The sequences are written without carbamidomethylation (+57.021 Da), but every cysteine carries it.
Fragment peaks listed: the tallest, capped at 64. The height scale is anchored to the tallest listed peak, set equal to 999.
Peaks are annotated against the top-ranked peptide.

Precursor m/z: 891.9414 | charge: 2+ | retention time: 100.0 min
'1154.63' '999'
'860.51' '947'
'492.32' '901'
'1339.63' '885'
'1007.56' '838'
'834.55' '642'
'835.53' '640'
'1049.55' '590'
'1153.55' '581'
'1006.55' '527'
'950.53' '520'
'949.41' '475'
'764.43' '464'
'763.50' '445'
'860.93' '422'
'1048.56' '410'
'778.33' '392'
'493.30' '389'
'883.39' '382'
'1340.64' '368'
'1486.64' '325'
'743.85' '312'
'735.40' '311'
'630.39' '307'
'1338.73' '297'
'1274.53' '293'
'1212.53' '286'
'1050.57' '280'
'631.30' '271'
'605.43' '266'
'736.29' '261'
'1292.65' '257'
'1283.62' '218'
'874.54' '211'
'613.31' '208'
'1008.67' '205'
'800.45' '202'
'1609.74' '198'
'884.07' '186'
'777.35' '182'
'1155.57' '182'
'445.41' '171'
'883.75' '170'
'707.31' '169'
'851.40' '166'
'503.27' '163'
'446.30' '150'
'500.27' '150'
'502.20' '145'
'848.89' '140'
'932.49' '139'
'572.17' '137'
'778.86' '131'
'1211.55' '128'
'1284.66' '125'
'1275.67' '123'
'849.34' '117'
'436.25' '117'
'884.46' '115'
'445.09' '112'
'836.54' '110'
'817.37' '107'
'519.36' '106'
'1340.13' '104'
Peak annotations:
- y4, 492.32
- y5 +I, 605.43
- y7 +GT, 763.50
- y8 +A, 834.55
- y10 +GD, 1006.55
- y11 +F, 1153.55
- y13 +GQ, 1338.73
- y14^2+ +M[Oxidation], 743.85
- b5, 502.20
- b6 +Q, 630.39
- b7 +F, 777.35
- b6-NH3, 613.31
- b8-NH3, 817.37
- b13-NH3, 1274.53
- y9-NH3 or b9-NH3, 932.49
- b9 or y9, 949.41
- y4 M+1, 493.30
- b13-NH3 M+1, 1275.67
Putative peptide: SPIM[Oxidation]GQFGDAGTIGFLR - very strong, 99%
PTMs: oxidation on M4; Error: -4.9 ppm; Intensity explained: 31%; Bond coverage: 9 of 16; Taxon: Prymnesium parvum; Observed mass: 1781.868 Da; Order not fixed by the main ion series: S1-I3, G8-D9, G11-T12, G14-R17

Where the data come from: Sample from Prymnesium parvum. Recorded for this sample: strain: 12B1; material: lyophilized cell pellet; extract: tryptic peptides (urea/SDS lysate). Proteins were cut into peptides with trypsin. The measurements used Orbitrap Fusion as the mass spectrometer and CID for fragmentation. The fragment scans are low resolution (about ±0.5 m/z).